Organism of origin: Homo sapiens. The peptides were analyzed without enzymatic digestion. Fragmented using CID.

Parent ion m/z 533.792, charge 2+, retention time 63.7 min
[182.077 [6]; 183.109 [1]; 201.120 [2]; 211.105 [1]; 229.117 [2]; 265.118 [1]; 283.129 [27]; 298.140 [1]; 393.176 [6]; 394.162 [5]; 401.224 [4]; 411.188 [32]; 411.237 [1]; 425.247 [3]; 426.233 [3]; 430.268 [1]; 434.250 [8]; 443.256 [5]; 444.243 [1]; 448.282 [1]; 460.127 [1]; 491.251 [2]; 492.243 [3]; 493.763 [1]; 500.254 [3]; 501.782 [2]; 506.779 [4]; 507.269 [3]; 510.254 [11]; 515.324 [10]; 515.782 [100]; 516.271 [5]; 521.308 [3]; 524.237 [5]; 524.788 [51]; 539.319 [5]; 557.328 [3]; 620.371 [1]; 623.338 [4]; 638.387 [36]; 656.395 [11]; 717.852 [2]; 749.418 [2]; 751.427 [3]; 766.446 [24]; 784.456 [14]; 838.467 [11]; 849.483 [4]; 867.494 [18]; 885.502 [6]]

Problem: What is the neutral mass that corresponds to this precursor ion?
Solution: It is 1065.569 Da, since (m/z − 1.00728) × 2 gives that value.

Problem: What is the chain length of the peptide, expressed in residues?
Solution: Peptide length = 9 residues.

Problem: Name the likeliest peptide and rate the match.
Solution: EVSKIVQTY
How sure: 99%

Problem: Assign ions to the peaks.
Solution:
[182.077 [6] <?>; 183.109 [1] <?>; 201.120 [2] <a2>; 211.105 [1] <b2-H2O>; 229.117 [2] <b2>; 265.118 [1] <y2-H2O>; 283.129 [27] <y2>; 298.140 [1] <b3-H2O>; 393.176 [6] <y3-H2O>; 394.162 [5] <y3-NH3>; 401.224 [4] <?>; 411.188 [32] <y3>; 411.237 [1] <?>; 425.247 [3] <?>; 426.233 [3] <b4-H2O>; 430.268 [1] <?>; 434.250 [8] <b8-H2O++>; 443.256 [5] <b8++>; 444.243 [1] <b4>; 448.282 [1] <?>; 460.127 [1] <?>; 491.251 [2] <?>; 492.243 [3] <y4-H2O>; 493.763 [1] <?>; 500.254 [3] <?>; 501.782 [2] <?>; 506.779 [4] <?>; 507.269 [3] <?>; 510.254 [11] <y4>; 515.324 [10] <?>; 515.782 [100] <?>; 516.271 [5] <?>; 521.308 [3] <?>; 524.237 [5] <?>; 524.788 [51] <precursor-H2O++>; 539.319 [5] <b5-H2O>; 557.328 [3] <b5>; 620.371 [1] <?>; 623.338 [4] <y5>; 638.387 [36] <b6-H2O>; 656.395 [11] <b6>; 717.852 [2] <?>; 749.418 [2] <?>; 751.427 [3] <y6>; 766.446 [24] <b7-H2O>; 784.456 [14] <b7>; 838.467 [11] <y7>; 849.483 [4] <?>; 867.494 [18] <b8-H2O>; 885.502 [6] <b8>]

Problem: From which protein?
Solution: Alpha-actinin-1 (ACTN1, P12814), residues 574 to 582.

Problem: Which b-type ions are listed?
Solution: b2, b4, b5, b6, b7 and b8.

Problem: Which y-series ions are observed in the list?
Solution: y2, y3, y4, y5, y6 and y7.

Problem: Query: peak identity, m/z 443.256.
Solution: The ion at m/z 443.256 is b8++, corresponding to the first 8 residues (EVSKIVQT), charge 2+.